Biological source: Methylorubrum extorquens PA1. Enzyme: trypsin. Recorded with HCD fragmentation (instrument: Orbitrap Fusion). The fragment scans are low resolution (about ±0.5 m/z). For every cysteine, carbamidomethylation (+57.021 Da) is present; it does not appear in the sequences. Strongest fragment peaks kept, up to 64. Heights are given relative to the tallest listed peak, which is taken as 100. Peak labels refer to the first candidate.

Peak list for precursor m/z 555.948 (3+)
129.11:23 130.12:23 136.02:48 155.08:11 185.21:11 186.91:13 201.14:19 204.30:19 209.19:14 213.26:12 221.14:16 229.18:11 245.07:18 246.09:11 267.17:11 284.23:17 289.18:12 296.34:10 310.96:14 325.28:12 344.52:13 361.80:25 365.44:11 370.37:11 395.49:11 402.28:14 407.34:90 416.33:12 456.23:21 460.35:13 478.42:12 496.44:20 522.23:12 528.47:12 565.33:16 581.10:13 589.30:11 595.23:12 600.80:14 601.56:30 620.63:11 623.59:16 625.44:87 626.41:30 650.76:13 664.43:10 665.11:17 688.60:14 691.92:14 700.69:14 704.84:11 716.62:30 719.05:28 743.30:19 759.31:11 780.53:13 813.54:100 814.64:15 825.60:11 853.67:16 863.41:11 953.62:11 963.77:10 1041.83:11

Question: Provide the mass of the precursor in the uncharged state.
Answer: The calculation (m/z − 1.00728) × 3 returns 1664.822 Da.

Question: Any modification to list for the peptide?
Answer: Nope.

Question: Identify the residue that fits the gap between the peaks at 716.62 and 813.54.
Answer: Gap: 96.92 | Match: proline (P) | Residue mass: 97.05

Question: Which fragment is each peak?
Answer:
  601.56 y5
  716.62 y6 +D
  813.54 y7 +P
  407.34 y7^2+
  1041.83 y9 +PM
  665.11 y12^2+ +TGE
  496.44 b5
  361.80 b7^2+ +EP
  478.42 b5-H2O
  625.44 b6 or b12^2+
  814.64 y7 13C

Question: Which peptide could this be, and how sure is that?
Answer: HVTTGEPMPDALLER
Match confidence: confident, 99%

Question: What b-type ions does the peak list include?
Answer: b5 and b7.

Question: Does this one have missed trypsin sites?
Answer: No.

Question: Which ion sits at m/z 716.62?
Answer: At m/z 716.62 the ion is y6, which denotes the last 6 residues (DALLER), charge 1+.